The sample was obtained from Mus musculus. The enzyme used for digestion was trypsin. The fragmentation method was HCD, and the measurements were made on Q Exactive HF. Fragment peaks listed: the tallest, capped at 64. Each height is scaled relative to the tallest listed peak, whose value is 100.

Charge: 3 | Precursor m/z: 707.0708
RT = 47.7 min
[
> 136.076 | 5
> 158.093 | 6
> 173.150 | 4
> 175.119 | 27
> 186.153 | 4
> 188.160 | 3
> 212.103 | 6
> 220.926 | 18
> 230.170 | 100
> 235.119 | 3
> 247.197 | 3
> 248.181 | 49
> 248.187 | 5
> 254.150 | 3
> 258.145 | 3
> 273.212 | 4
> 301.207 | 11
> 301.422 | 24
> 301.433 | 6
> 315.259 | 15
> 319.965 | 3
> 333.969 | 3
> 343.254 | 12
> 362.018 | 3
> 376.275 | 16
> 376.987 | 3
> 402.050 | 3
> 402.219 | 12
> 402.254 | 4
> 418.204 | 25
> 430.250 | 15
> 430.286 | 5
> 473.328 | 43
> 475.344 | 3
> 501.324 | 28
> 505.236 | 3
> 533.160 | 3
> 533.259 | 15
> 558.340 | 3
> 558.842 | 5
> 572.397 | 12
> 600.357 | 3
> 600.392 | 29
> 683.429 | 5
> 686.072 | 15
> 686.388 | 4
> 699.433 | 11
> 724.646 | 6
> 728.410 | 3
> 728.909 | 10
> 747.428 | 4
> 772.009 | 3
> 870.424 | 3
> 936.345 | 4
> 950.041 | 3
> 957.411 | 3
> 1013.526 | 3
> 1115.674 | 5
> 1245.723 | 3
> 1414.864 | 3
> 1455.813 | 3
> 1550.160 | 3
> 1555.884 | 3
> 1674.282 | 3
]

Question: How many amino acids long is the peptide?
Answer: 16 residues.

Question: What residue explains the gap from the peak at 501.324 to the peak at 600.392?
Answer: gap=99.068; residue=valine (V); residue mass=99.068

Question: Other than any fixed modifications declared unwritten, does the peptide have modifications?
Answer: Yes, record a TMT 6/10/11-plex tag on the N-terminus, oxidation on M5 and a TMT 6/10/11-plex tag on K16.

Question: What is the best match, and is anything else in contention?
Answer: [TMT6plex]-ISAVM[Oxidation]QEGAASLSRPK[TMT6plex] (99%)

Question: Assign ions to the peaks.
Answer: 230.170 (tag ion) | 258.145 (int(SAV)) | 315.259 (a1) | 343.254 (b1) | 376.275 (y1) | 430.286 (b2) | 473.328 (y2) | 501.324 (b3) | 558.340 (y9++) | 572.397 (a4) | 600.392 (b4) | 683.429 (b5-CH4SO) | 699.433 (y4-NH3) | 747.428 (b5) | 1115.674 (y9) | 1455.813 (y12-CH4SO)

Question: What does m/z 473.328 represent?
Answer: Ion: y2. m/z: 473.328. Corresponds to the last 2 residues (PK), charge 1+.

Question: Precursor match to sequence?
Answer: By calculation the m/z is 707.0697, which means an error of +1.6 ppm.

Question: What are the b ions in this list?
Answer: b1, b2, b3, b4 and b5.

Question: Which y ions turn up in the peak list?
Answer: y1, y2 and y9.